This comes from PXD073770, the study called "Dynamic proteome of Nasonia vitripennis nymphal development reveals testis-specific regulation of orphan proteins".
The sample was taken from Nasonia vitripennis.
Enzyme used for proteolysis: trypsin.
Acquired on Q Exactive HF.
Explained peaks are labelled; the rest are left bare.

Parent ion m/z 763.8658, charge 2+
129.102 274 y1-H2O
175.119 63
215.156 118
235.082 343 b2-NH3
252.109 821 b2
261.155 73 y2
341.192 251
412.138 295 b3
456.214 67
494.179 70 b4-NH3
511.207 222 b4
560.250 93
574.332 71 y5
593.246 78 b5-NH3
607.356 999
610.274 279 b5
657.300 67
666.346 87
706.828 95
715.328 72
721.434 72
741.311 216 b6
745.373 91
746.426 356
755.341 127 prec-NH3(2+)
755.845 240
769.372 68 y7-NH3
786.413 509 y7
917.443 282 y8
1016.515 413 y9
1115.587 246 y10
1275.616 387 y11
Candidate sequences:
1) NHC[Carbamidomethyl]VVMPDANKNK: confident, 99%
Elemental formula: C62H103N21O20S2 | Cleavages seen: 7 of 12 | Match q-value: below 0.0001 | Order taken from the database: N1-H2, P7-D8, A9-K11, N12-K13